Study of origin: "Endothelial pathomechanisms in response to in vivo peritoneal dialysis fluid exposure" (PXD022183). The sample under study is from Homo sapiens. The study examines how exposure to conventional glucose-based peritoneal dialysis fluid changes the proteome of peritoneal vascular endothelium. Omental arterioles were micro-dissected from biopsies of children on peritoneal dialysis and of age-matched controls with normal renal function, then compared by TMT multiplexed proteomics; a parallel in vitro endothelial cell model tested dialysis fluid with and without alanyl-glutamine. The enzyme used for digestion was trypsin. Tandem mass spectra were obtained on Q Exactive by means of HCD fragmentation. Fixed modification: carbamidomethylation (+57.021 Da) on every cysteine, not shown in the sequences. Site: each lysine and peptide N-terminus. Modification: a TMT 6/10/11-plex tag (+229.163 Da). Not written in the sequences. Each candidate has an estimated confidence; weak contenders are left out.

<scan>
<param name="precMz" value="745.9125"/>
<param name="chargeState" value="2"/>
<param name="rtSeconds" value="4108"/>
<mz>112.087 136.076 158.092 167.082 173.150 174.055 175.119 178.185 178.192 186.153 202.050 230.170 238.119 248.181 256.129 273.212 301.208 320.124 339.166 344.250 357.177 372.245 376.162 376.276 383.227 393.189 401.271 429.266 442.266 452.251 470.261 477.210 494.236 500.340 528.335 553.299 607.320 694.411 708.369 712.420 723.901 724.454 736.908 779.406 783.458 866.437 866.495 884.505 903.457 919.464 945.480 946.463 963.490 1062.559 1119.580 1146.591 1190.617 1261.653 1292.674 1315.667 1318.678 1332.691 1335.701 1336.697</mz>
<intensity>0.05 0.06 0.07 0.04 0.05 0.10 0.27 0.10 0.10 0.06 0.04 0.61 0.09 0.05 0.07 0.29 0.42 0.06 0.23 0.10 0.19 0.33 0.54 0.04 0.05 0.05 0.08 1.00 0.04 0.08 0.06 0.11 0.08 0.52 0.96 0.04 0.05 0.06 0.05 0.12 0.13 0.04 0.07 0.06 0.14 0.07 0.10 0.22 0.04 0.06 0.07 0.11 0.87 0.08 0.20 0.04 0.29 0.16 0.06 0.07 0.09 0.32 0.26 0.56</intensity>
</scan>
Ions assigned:
ion	m/z
b3	429.27
b4	528.34
y8	963.49
intact tag	230.17
y2-17	376.16
a4	500.34
b1	301.21
b2	372.25
y11	1190.62
a1	273.21
y1	175.12
b8	884.51
y10	1119.58
internal-PSAT	357.18
b7	783.46
b6	712.42
y3-17	477.21
y8-17	946.46
a2	344.25
b8-18	866.50
internal-PSA-18	238.12
y3	494.24
a3	401.27
y9	1062.56
y7	866.44
parent-18^2+	736.91
y8-18	945.48
y1-17	158.09
internal-PSA	256.13
internal-PSATI	470.26
internal-TW(+31.99)	320.12
b6-18	694.41
y6	779.41
y4	607.32
y5	708.37
imm R-17	112.09
y2	393.19
ID: AAGVPSATITW(+31.99)R
Confidence in the match: fairly high
PTMs: dioxidation on W11 | Formula: C63[13C]4H108N17[15N]O20 | Calculated mass: 1489.8092 Da | Error: +0.8 ppm | Intensity explained: 74% | Bond coverage: 11 of 11 | Protein's organism: Homo sapiens | Neutral mass: 1489.810 Da | Order not shown by the fragments: none